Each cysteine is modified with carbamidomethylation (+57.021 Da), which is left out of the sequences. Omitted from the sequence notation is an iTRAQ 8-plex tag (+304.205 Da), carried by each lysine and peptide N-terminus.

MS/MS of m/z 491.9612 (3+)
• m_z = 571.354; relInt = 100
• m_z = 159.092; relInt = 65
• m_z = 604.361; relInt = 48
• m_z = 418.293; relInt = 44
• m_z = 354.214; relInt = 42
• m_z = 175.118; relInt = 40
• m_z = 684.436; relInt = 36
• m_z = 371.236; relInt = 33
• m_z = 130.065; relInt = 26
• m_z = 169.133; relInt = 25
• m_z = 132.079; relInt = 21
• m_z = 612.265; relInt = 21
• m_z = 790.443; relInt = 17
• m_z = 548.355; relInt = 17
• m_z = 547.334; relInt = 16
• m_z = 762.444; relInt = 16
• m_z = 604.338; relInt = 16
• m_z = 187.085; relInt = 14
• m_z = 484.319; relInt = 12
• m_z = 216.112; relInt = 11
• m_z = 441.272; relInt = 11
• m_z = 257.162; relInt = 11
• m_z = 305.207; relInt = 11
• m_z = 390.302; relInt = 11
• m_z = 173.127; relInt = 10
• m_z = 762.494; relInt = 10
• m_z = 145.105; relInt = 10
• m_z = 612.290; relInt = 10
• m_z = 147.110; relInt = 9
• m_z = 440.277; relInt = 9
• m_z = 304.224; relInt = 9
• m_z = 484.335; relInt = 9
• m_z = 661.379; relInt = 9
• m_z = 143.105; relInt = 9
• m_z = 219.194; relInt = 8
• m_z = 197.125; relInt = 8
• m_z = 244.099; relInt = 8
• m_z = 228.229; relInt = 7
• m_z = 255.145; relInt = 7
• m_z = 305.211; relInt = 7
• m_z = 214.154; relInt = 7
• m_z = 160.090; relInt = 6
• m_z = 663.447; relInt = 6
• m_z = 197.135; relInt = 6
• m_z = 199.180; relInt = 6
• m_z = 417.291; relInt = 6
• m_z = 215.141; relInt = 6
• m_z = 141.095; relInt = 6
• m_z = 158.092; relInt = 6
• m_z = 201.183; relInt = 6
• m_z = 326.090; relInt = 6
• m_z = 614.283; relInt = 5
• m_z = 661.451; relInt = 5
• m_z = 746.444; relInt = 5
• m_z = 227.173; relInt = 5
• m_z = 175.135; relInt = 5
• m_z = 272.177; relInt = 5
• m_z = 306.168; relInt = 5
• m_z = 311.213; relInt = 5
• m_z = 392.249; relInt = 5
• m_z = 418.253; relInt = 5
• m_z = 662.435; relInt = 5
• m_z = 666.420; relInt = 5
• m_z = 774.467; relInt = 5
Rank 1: LEGWLSLPVR - 0.99
Elemental formula: C62[13C]7H112N17[15N]O17 | Calculated monoisotopic mass: 1472.8658 Da | Precursor error: -2.7 ppm | Intensity explained: 55% | Cleavages seen: 8 of 9 | Source protein: Rho-associated protein kinase 2 (Rock2, P70336) | Taxon: Mus musculus
Peak labels: y1-NH3 (158.092), immonium W (159.092), y1 (175.118), y2-NH3 (257.162), intact tag (305.211), y3-NH3 (354.214), y3 (371.236), a1 (390.302), b1 (418.293), y4 (484.319), b2 (547.334), y5 (571.354), b3 (604.361), y6-H2O (666.420), y6 (684.436), a4 (762.444), b4 (790.443)

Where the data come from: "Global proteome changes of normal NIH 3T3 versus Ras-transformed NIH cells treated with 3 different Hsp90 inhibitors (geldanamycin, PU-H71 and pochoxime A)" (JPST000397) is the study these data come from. Sample source (organism): Mus musculus. Enzyme used for proteolysis: trypsin. Mass spectrometer: TripleTOF 5600.